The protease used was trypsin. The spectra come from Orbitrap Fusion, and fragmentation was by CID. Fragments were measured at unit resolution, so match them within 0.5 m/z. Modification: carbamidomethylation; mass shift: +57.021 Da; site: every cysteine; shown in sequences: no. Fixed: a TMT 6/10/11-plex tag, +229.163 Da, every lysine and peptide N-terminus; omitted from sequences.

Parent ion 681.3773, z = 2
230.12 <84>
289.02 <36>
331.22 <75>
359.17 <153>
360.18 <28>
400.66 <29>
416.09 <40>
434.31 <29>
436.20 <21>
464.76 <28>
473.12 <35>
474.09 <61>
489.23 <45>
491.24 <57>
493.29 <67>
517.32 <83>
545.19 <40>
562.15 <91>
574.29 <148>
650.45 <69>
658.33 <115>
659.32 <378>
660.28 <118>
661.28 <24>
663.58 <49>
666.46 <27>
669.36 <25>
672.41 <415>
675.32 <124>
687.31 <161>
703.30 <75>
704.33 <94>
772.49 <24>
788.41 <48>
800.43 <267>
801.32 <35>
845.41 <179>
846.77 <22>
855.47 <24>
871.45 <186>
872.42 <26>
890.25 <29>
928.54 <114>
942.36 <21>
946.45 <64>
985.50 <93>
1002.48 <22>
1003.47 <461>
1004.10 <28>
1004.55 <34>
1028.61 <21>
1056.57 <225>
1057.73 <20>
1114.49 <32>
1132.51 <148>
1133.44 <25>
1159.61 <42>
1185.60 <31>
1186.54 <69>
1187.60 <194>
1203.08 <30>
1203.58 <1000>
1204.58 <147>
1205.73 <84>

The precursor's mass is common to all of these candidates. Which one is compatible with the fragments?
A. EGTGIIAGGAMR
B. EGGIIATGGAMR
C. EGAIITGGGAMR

A, sequence EGTGIIAGGAMR.

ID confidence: 99%
Interpreted peaks: 1003.47 [y(11)], 672.41 [parent-H2O++], 659.32 [a(5)], 800.43 [b(6)], 1056.57 [b(10)], 1187.60 [b(11)], 871.45 [b(7)], 845.41 [y(9)], 687.31 [b(5)], 359.17 [b(1)], 574.29 [b(4)], 675.32 [y(7)], 658.33 [y(7)-NH3], 928.54 [b(8)], 985.50 [b(9)], 562.15 [y(6)], 517.32 [b(3)], 331.22 [a(1)], 946.45 [y(10)], 491.24 [y(5)], 788.41 [y(8)], 489.23 [a(3)], 1159.61 [a(11)], 545.19 [y(6)-NH3], 289.02 [y(2)-NH3], 801.32 [b(6) M+1], 473.12 [y(5)-H2O], 434.31 [y(4)], 872.42 [b(7) M+1], 669.36 [b(5)-H2O], 772.49 [a(6)], 1028.61 [a(10)], 1057.73 [b(10) M+1]